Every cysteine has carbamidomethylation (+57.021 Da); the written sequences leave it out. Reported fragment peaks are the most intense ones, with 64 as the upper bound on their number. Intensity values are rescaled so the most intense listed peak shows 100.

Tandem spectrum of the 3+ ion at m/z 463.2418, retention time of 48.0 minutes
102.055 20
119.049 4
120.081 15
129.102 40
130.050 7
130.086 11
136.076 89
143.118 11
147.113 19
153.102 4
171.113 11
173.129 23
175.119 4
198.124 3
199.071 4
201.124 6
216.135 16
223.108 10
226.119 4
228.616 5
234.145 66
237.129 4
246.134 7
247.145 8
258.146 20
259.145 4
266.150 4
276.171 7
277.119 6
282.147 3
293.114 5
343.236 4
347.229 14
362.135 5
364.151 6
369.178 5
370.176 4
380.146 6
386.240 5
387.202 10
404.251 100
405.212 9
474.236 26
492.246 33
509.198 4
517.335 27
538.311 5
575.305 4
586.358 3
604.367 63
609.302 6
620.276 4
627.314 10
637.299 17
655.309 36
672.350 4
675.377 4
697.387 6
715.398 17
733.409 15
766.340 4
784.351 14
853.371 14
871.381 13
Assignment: KFESYESLGLSK
Probability: 99%
Formula: C63H98N14O21; Precursor mass error: +0.3 ppm; Explained intensity: 87%; Cleavages seen: 10 of 11; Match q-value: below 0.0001; Residues the ladder does not order: K1-F2
Fragment ions: y4 (404.251), Y immonium (136.076), y2 (234.145), y6 (604.367), y1-H2O (129.102), b5 (655.309), b4 (492.246), y5 (517.335), b4-H2O (474.236), internal-SL-CO (173.129), E immonium (102.055), internal-SLG (258.146), y1 (147.113), y7-H2O (715.398), b5-H2O (637.299), y2-H2O (216.135), y7 (733.409), F immonium (120.081), b7-H2O (853.371), b6 (784.351), y3 (347.229), b7 (871.381), internal-LG (171.113), y1-NH3 (130.086), internal-LG-CO (143.118), a5 (627.314), b3-H2O (387.202), b3 (405.212), b2 (276.171), internal-FES (364.151), internal-SL (201.124), internal-ESY (380.146), internal-FE (277.119), y4-H2O (386.240), internal-ESY-H2O (362.135), internal-YE (293.114), b2-NH3 (259.145), b6-H2O (766.340), y6-H2O (586.358)

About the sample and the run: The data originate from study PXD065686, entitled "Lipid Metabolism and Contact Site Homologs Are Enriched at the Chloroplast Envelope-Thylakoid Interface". The sample material stems from Lathyrus oleraceus. The sample: material: chloroplast membrane fraction; extract: sucrose gradient membrane fraction, in-gel tryptic digest. Protease: trypsin. The spectra were recorded on Orbitrap Eclipse.